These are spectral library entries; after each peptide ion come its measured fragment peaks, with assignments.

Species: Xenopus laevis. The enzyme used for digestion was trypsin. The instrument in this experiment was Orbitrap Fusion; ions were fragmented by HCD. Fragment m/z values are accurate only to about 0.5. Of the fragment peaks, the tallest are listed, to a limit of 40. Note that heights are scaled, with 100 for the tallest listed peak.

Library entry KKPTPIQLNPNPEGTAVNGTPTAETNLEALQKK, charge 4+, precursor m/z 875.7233
129.09(40) [y1-H2O or b2(2+)];
171.09(17);
212.10(33);
510.94(23) [b9(2+)];
585.42(17);
587.34(21) [y5];
588.38(24);
607.91(17);
616.33(44) [b11(2+)];
721.96(74) [y13(2+)];
722.89(29);
757.26(35) [y22(3+)];
758.05(26);
799.78(17);
827.55(34) [y24(3+)];
843.91(36) [b16(2+)];
858.45(55) [y16(2+)];
907.56(23) [y17(2+)];
908.42(28);
942.66(17);
943.53(19) [y8];
975.68(18);
979.03(18) [b19(2+)];
1004.45(22);
1020.56(46) [b9];
1021.55(63);
1022.53(59);
1030.00(26) [b20(2+)];
1044.61(24) [y9];
1117.57(16) [b10];
1118.55(17) [b32(3+) or y32-H2O(3+)];
1127.40(25);
1135.11(90) [y22(2+)];
1136.06(100);
1173.55(19) [y10];
1231.58(26) [b11];
1232.55(29);
1442.73(47) [y13];
1443.70(29) [y13+i];
1444.66(23)
Confidence: confident